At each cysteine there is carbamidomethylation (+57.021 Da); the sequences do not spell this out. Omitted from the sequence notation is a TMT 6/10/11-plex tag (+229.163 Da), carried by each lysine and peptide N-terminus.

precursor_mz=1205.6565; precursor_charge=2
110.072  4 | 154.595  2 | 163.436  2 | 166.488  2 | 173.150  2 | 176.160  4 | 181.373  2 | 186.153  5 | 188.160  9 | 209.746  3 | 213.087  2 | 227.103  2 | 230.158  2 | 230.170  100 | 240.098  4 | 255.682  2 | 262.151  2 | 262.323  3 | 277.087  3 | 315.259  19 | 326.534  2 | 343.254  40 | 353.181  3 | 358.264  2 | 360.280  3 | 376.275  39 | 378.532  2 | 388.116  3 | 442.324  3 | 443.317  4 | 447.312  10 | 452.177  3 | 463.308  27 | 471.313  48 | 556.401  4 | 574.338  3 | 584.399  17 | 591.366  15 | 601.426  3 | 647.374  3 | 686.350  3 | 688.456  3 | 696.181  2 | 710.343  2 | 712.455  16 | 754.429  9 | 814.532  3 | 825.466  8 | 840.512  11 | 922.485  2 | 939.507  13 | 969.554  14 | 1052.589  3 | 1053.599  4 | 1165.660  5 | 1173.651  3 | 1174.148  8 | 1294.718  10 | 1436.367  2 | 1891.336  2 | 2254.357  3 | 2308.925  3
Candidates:
* LQLQQEM[Oxidation]ELLNAYQSK (confident, 99%)
Elemental formula: C100[13C]8H178N24[15N]2O33S; Precursor mass error: +0.2 ppm; Backbone bonds with an ion: 14 of 15; Protein match: Serine/threonine-protein kinase TAO3 (Taok3, Q8BYC6); Residues whose order the peaks leave open: E8-L9
Peak identities: 230.170 [cleaved tag]; 277.087 [EM[Oxidation] internal]; 315.259 [a1]; 343.254 [b1]; 358.264 [y1-18]; 376.275 [y1]; 443.317 [a2]; 463.308 [y2]; 471.313 [b2]; 556.401 [a3]; 574.338 [y3-17]; 584.399 [b3]; 591.366 [y3]; 712.455 [b4]; 754.429 [y4]; 825.466 [y5]; 840.512 [b5]; 922.485 [y6-17]; 939.507 [y6]; 969.554 [b6]; 1052.589 [y7]; 1053.599 [y7 M+1]; 1173.651 [prec-64^2]; 1174.148 [prec-64^2 M+1]; 1294.718 [y9]

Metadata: Organism of origin: Mus musculus. Conditions of this sample: strain: C57BL/6 background; material: tibialis anterior muscle; health: mixed: healthy and Duchenne muscular dystrophy models; multiplexed genotypes: wild type, mdx, mdx52 (3 mice each); fraction: IEF fraction 56. Digested with trypsin. Run on Q Exactive, fragmented with HCD.